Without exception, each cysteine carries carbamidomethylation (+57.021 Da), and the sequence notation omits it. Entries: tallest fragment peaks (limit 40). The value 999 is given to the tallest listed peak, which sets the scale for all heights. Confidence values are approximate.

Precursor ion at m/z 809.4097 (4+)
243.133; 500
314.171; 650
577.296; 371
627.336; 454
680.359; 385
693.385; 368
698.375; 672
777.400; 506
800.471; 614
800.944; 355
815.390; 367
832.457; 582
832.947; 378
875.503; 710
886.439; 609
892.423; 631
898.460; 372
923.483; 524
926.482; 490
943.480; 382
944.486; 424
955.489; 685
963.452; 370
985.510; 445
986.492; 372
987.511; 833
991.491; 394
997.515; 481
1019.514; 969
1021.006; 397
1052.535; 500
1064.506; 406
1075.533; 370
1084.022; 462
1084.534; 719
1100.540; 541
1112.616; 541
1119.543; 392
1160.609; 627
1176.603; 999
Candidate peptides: {"EALLEAALDAAEGADMLM[+15.9949]VKPGM[+15.9949]PYLDVIR": "low, 60%", "EALLEAALDAAEGADM[+15.9949]LM[+15.9949]VKPGMPYLDVIR": "very low, 15%", "EALLEAALDAAEGADM[+15.9949]LMVKPGM[+15.9949]PYLDVIR": "very low, 15%"}
Localization is not certain.
Organism: Ectocarpus siliculosus
Neutral mass: 3233.610 Da
Interpreted peaks (first sequence): 1176.603 -> y10, 1019.514 -> y18^2, 987.511 -> y18-64^2, 875.503 -> y7, 955.489 -> y16^2, 698.375 -> b7, 314.171 -> b3, 832.457 -> y14^2, 1112.616 -> y10-64, 923.483 -> y16-64^2, 243.133 -> int(LE), 926.482 -> b9, 997.515 -> b10, 1084.022 -> y19^2, 627.336 -> b6, 1021.006 -> b20-18^2, 1119.543 -> y20^2, 680.359 -> b7-18, 1075.533 -> y19-17^2, 693.385 -> y12-18^2

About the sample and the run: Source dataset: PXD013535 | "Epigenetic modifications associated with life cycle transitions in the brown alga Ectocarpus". The sample was taken from Ectocarpus siliculosus. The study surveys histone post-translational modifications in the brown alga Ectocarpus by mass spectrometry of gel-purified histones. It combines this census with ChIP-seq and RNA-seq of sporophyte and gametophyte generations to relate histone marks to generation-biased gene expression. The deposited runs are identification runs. Experimental condition: strain: Ec32; material: histones from isolated nuclei; extract: acid-extracted histones, SDS-PAGE gel band, protease digest. For digestion, trypsin was used. Fragmentation: HCD; instrument: Q Exactive HF-X.